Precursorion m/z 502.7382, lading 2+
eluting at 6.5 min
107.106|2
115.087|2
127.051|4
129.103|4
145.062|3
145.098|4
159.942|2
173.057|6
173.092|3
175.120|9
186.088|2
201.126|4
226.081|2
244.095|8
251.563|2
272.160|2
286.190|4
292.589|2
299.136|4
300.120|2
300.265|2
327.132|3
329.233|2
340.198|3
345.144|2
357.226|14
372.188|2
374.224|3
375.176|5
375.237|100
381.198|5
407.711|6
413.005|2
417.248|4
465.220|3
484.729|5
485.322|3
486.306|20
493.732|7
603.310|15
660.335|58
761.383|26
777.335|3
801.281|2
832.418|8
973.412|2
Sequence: GDATGGEIER (99%)
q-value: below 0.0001 | From protein: L-aspartate oxidase (DEACI_0555, A0A8S0WVX0) | Residues: 138-147 | Neutral mass: 1003.462 Da | Order not shown by the fragments: G1-D2, G6-E7, I8-E9
Annotated peaks: 145.062: a2, 145.098: internal-AT-CO, 173.057: b2, 173.092: internal-AT, 175.120: y1, 226.081: b3-H2O, 244.095: b3, 327.132: b4-H2O, 345.144: b4, 372.188: y7-H2O++, 381.198: y7++, 407.711: y8-H2O++, 417.248: y3, 465.220: y9-H2O++, 493.732: precursor-H2O++, 603.310: y5, 660.335: y6, 761.383: y7, 832.418: y8

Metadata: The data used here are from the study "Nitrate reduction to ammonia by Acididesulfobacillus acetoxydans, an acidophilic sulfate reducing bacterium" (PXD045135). The sample derives from Acididesulfobacillus acetoxydans. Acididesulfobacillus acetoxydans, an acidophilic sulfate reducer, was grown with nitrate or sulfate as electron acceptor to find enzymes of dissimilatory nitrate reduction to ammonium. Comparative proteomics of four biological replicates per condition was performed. Sample conditions: strain: DSM 29876; material: cells; medium: anoxic basal medium with glycerol and yeast extract; time: mid-exponential phase; treatment: sulfate as electron acceptor (20 mM sulfate). Enzyme used for proteolysis: trypsin. The fragmentation method was HCD, and the measurements were made on Orbitrap Exploris 480.